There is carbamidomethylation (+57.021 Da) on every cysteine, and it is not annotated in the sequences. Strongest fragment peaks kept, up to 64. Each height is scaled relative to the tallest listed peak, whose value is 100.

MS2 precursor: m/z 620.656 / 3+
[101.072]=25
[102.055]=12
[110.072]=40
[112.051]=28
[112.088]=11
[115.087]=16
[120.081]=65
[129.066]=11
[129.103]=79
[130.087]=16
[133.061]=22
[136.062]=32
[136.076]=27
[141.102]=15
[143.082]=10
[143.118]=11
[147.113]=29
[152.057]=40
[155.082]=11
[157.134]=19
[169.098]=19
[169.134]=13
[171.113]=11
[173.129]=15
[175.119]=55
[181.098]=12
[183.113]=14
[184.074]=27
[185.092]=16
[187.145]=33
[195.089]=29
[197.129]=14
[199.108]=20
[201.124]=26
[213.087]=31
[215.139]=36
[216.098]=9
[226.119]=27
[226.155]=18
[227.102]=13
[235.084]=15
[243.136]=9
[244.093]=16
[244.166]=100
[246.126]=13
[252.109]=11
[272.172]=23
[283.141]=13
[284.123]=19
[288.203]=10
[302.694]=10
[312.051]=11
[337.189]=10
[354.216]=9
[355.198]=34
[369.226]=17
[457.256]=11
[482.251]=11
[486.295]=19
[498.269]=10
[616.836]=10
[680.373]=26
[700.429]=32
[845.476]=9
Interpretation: SGPQKS[Phospho]LPDAVTIIEPK, fairly high
Modified residues: phosphorylation on S6
Intensity explained: 29%
Species: Neurospora crassa
What each peak is: 101.072 = Q immonium, 102.055 = E immonium, 129.103 = y1-H2O, 130.087 = y1-NH3, 147.113 = y1, 226.155 = y2-H2O, 244.166 = y2, 355.198 = y3-H2O, 482.251 = b10-H3PO4^2, 486.295 = y4, 498.269 = b5, 680.373 = b7-H3PO4, 700.429 = y6

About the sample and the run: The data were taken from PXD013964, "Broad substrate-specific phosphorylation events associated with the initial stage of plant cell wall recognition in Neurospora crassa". Sampled organism(s): Neurospora crassa. The sample: strain: FGSC 2489; genotype: wild type; medium: Vogel's salts, pre-grown on 2% sucrose; treatment: D-xylose; dose: 2 mM; time: 2 minute; extract: IMAC phosphopeptide enrichment. Protein cleavage by trypsin. Instrument = Q Exactive.